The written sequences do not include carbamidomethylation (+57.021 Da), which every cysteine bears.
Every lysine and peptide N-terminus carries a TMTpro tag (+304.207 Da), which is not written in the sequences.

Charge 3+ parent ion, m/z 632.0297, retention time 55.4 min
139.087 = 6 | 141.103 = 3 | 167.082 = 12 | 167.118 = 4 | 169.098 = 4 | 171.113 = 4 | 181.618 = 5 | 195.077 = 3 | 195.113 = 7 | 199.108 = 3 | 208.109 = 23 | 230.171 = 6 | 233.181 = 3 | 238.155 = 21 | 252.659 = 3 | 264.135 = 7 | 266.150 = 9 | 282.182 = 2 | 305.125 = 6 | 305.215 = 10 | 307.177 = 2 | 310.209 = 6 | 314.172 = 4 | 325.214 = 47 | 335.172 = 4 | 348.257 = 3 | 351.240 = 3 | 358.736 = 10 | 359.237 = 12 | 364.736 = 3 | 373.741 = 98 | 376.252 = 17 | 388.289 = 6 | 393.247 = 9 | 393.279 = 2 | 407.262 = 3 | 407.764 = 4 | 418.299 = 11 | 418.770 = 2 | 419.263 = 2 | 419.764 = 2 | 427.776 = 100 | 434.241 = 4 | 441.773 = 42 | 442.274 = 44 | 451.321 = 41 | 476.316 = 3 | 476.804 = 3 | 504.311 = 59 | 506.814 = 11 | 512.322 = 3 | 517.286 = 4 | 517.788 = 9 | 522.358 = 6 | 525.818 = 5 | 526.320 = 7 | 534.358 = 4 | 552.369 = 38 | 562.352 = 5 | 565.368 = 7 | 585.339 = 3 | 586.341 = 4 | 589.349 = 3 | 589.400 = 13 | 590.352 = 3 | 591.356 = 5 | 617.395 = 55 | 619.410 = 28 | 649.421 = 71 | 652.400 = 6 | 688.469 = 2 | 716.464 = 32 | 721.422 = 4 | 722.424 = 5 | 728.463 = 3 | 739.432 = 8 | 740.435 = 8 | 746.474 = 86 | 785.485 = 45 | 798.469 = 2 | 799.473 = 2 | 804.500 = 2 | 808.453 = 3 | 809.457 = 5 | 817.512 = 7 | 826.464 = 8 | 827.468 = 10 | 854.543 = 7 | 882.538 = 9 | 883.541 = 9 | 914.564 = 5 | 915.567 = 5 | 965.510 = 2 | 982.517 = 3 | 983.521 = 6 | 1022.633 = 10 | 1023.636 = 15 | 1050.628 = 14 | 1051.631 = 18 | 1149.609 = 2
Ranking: {"AQLVS[Phospho]PPAPPTK": "99%"}
Modifications: phosphorylation on S5; Monoisotopic mass: 1893.0622 Da; Mass error: +2.7 ppm; Matched intensity: 54%; Cleavages seen: 10 of 11; From protein: WAS/WASL-interacting protein family member 3 (Wipf3, P0C7L0); Protein positions: 207-218
Identified fragments: 451.321 = y_1 | 552.369 = y_2 | 649.421 = y_3 | 325.214 = y_3++ | 746.474 = y_4 | 373.741 = y_4++ | 817.512 = y_5 | 914.564 = y_6 | 376.252 = b_1 | 504.311 = b_2 | 617.395 = b_3 | 716.464 = b_4 | 534.358 = y_2-H2O | 728.463 = y_4-H2O | 364.736 = y_4-H2O++ | 590.352 = y_9-H3PO4++ | 785.485 = b_5-H3PO4 | 882.538 = b_6-H3PO4 | 1050.628 = b_8-H3PO4 | 348.257 = a_1 | 476.316 = a_2 | 589.400 = a_3 | 688.469 = a_4 | 141.103 = internal PA-CO | 167.118 = internal PP-CO | 169.098 = internal PA | 171.113 = internal PT-CO | 195.113 = internal PP | 199.108 = internal PT | 266.150 = internal PPA | 305.215 = tag ion | 883.541 = b_6-H3PO4 isotope | 915.567 = y_6 isotope

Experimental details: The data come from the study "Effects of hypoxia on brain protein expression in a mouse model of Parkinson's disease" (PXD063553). Sample source (organism): Mus musculus. Conditions of this sample: strain: C57BL/6J; material: substantia nigra; extract: phosphopeptide enrichment (Fe-NTA); method: TMTpro multiplex, Orbitrap LC-MS/MS; mixed conditions: alpha-synuclein monomer or preformed fibril injection, normoxia (21% oxygen) or hypoxia (11% oxygen). Digest: trypsin. These are HCD spectra.